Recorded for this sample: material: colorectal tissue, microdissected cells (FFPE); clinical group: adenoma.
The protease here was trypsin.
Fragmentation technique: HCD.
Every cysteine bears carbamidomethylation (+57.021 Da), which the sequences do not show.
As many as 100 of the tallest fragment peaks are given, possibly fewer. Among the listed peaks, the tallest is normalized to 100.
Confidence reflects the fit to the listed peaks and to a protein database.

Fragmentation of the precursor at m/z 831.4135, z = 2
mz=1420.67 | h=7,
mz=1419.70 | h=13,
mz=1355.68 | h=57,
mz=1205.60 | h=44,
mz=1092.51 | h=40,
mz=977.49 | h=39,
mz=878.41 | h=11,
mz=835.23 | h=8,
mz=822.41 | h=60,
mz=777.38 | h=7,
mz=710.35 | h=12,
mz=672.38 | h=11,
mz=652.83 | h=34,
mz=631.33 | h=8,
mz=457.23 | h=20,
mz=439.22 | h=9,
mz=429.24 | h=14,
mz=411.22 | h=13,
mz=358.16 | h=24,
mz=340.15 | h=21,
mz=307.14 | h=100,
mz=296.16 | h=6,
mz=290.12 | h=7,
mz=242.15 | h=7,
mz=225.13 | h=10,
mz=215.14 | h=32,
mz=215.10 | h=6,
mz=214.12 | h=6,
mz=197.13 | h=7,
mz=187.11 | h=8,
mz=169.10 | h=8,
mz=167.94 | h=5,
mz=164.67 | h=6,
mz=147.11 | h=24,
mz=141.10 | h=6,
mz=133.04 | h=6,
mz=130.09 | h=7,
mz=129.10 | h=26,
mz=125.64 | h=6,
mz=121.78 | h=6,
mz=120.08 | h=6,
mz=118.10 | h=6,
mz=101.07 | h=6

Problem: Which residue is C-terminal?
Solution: Lysine, K.

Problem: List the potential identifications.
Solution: EIDVIDVTRQADCK, probability 99%

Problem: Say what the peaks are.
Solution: 101.07 [immonium Q]; 129.10 [y1-H2O]; 130.09 [y1-NH3]; 133.04 [immonium C(cam)]; 147.11 [y1]; 187.11 [internal-DV-CO]; 215.10 [internal-DV]; 215.14 [a2]; 225.13 [b2-H2O]; 290.12 [y2-NH3]; 307.14 [y2]; 340.15 [b3-H2O]; 358.16 [b3]; 429.24 [a4]; 439.22 [b4-H2O]; 457.23 [b4]; 652.83 [y11²⁺]; 710.35 [y12²⁺]; 777.38 [y6]; 822.41 [prec-H2O²⁺]; 878.41 [y7]; 977.49 [y8]; 1092.51 [y9]; 1205.60 [y10]; 1355.68 [b12]; 1419.70 [y12]

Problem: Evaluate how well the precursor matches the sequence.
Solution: With a calculated m/z of 831.4118, the error comes to +2.1 ppm.

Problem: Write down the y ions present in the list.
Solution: y1, y2, y6, y7, y8, y9, y10, y11 and y12.

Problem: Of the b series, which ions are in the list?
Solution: b3, b4 and b12.

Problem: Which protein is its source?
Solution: Histone lysine demethylase PHF8 (PHF8, Q9UPP1), residues 192 to 205.